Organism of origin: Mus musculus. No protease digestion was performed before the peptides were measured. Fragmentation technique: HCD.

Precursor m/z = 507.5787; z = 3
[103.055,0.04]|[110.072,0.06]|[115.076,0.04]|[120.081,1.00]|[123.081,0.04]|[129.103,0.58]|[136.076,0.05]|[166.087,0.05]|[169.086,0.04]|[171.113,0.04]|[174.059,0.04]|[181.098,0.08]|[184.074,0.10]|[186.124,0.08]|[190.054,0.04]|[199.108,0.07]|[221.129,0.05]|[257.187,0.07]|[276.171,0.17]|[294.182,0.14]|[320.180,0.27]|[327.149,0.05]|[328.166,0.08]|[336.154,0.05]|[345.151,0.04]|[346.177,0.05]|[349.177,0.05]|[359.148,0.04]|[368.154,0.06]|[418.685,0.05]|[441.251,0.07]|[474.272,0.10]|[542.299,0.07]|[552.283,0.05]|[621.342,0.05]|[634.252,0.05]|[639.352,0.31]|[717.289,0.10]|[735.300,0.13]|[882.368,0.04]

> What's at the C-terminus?
It is phenylalanine (F).

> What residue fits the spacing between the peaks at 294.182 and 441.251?
The gap amounts to 147.069; the matching residue is phenylalanine (F) at residue mass 147.068.

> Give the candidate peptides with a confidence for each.
GKGEM(+15.99)DTFPTFKF, probability 0.99

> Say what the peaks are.
120.081 = imm F, 166.087 = y1, 171.113 = int PT-28, 181.098 = int PT-18, 186.124 = b2, 199.108 = int PT, 221.129 = y3^2, 276.171 = y2-18, 294.182 = y2, 320.180 = y5^2, 328.166 = int TFP-18, 346.177 = int TFP, 359.148 = b7-18^2, 368.154 = b7^2, 441.251 = y3, 474.272 = int PTFK, 542.299 = y4, 621.342 = y5-18, 634.252 = b6, 639.352 = y5, 717.289 = b7-18, 735.300 = b7, 882.368 = b8

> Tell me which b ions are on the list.
b2, b6, b7 and b8.

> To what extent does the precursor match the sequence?
Theoretical m/z = 507.5745, thus error = +8.2 ppm.

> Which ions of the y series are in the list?
y1, y2, y3, y4 and y5.